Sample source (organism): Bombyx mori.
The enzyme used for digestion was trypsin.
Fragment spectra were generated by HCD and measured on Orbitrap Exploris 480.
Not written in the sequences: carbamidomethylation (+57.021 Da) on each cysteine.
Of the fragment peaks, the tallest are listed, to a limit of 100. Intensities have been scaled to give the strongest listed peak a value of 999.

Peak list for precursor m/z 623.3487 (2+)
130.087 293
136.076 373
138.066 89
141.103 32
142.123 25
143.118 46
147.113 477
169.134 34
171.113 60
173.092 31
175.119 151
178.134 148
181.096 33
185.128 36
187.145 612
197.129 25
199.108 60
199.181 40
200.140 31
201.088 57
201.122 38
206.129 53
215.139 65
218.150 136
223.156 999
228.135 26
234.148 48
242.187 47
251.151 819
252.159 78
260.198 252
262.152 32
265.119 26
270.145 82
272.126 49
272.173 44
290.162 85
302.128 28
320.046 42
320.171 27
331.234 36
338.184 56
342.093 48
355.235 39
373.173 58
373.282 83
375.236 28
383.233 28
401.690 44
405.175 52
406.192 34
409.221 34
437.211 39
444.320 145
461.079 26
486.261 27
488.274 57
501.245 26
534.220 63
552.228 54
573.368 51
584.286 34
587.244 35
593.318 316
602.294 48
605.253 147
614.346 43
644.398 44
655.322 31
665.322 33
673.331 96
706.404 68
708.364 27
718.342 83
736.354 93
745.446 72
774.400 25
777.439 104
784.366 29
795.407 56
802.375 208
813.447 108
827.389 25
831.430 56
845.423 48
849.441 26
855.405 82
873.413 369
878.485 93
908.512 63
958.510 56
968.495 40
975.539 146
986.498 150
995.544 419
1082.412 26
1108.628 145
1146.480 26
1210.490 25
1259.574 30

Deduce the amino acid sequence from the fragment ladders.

The neutral mass of the precursor (m/z 623.3487, 2+) is 1244.683 Da.

Here is the y series, read from the C-terminus and starting from water plus a proton (19.018):
y1 147.113: +128.095 = K
y2 260.198: +113.085 = L/I
y3 373.282: +113.084 = L/I
y4 444.320: +71.038 = A
y5 573.368: +129.048 = E
y6 644.398: +71.030 = A
y7 745.446: +101.048 = T
y8 908.512: +163.066 = Y
y9 995.544: +87.032 = S
y10 1108.628: +113.084 = L/I
How far from the last y ion to MH+? 137.06 = H

From a start of one proton (1.007), the b ions read from the N-terminal end:
b2 251.151: +250.144 = a gap, perhaps H + L/I
b3 338.184: +87.033 = S
b4 501.245: +163.061 = Y
b5 602.294: +101.049 = T
b6 673.331: +71.037 = A
b7 802.375: +129.044 = E
b8 873.413: +71.038 = A
b9 986.498: +113.085 = L/I
(MH+ - H2O) less the final b ion: 241.18 = a gap, perhaps K + L/I

HLSYTAEALLK is the matched peptide, and its calculated mass is 1244.676 Da. Telling L from I takes more than these masses.

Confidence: secure
Fragment ions: 147.113 y1, 260.198 y2, 373.282 y3, 444.320 y4, 573.368 y5, 644.398 y6, 745.446 y7, 908.512 y8, 995.544 y9, 1108.628 y10, 251.151 b2, 338.184 b3, 501.245 b4, 602.294 b5, 673.331 b6, 802.375 b7, 401.690 b7^2+, 873.413 b8, 437.211 b8^2+, 986.498 b9, 130.087 y1-NH3, 242.187 y2-H2O, 320.171 b3-H2O, 584.286 b5-H2O, 655.322 b6-H2O, 784.366 b7-H2O, 855.405 b8-H2O, 968.495 b9-H2O, 223.156 a2, 845.423 a8, 614.346 precursor-H2O^2+, 173.092 int. TA, 185.128 int. AL, 201.088 int. AE, 201.122 int. LS, 265.119 int. YT, 272.126 int. AEA, 373.173 int. TAEA, 136.076 Imm-Y